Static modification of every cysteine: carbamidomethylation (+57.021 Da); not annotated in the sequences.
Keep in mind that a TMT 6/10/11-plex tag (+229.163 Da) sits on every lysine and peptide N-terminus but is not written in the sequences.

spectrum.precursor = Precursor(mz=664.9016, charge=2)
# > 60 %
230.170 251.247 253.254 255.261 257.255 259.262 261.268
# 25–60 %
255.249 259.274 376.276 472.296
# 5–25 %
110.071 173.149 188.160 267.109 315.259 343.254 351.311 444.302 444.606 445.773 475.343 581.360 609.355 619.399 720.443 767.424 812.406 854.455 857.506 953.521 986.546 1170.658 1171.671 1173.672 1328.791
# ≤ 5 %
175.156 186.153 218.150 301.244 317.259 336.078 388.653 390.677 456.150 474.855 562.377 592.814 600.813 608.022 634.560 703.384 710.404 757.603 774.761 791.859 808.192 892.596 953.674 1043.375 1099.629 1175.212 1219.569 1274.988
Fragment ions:
| m/z | ion |
|---|---|
| 376.276 | y1 |
| 475.343 | y2 |
| 562.377 | y3 |
| 619.399 | y4 |
| 720.443 | y5 |
| 857.506 | y6 |
| 986.546 | y7 |
| 343.254 | b1 |
| 472.296 | b2 |
| 609.355 | b3 |
| 710.404 | b4 |
| 767.424 | b5 |
| 854.455 | b6 |
| 953.521 | b7 |
| 315.259 | a1 |
| 444.302 | a2 |
| 581.360 | a3 |
| 1328.791 | precursor |
| 110.071 | imm. H |
| 230.170 | cleaved tag |
Top candidate: IEHTGSVK (99%)
Share of listed intensity explained: 33%
Cleavages seen: 7 of 7
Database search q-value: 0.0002
Neutral mass: 1327.789 Da

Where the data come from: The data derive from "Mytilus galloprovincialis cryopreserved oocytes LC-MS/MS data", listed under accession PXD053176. Organism(s): Mytilus galloprovincialis. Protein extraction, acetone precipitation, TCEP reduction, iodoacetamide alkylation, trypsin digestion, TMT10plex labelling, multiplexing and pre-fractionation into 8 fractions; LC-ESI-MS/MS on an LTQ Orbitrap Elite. Conditions of this sample: material: oocytes; multiplexed conditions: seawater control, DMSO 1.5 M, ethylene glycol 1.5 M, each cryoprotectant with flash freezing or monitored slow freezing; fraction: 6. For digestion, trypsin was used. These spectra were measured on LTQ Orbitrap Elite.